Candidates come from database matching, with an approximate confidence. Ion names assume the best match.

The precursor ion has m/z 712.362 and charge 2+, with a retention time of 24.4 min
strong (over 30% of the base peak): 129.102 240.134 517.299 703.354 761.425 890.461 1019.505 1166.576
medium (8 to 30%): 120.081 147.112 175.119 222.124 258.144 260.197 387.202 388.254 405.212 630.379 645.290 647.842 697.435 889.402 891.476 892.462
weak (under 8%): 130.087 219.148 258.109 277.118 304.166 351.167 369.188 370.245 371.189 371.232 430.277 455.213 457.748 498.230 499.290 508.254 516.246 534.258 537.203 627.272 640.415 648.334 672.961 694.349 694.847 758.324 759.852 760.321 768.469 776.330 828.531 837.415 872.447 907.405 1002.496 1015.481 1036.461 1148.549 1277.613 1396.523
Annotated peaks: 147.11 y1; 260.20 y2; 388.25 y3; 517.30 y4; 630.38 y5; 761.43 y6; 890.46 y7; 1019.51 y8; 1166.58 y9; 647.84 y10++; 258.14 b2; 405.21 b3; 534.26 b4; 1036.46 b8; 1277.61 b10; 129.10 y1-H2O; 130.09 y1-NH3; 370.25 y3-H2O; 371.23 y3-NH3; 499.29 y4-H2O; 872.45 y7-H2O; 1148.55 y9-H2O; 240.13 b2-H2O; 387.20 b3-H2O; 516.25 b4-H2O; 645.29 b5-H2O; 776.33 b6-H2O; 889.40 b7-H2O; 703.35 precursor-H2O++; 258.11 internal Q(+0.98)Q; 277.12 internal FE; 371.19 internal IQ(+0.98)Q; 537.20 internal FEEM; 120.08 immonium F
Potential peptides:
  EKFEEMIQ(+0.98)QIK	high, 99%
PTMs: deamidation on Q8; Molecular formula: C63H102N14O21S; Bonds covered: 10 of 10; Protein: T-complex protein 1 subunit epsilon (CCT5, P48643); Location: 283-293; Protein's organism: Homo sapiens

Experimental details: Sampled organism(s): Homo sapiens. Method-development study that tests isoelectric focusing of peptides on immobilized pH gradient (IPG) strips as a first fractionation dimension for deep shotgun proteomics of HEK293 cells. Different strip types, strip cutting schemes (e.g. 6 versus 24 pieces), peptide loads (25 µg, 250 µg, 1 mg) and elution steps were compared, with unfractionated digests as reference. Experimental condition: run type: fraction series; strain: HEK293; material: cells; fraction: 10. Enzyme used for proteolysis: trypsin. Ions fragmented via HCD.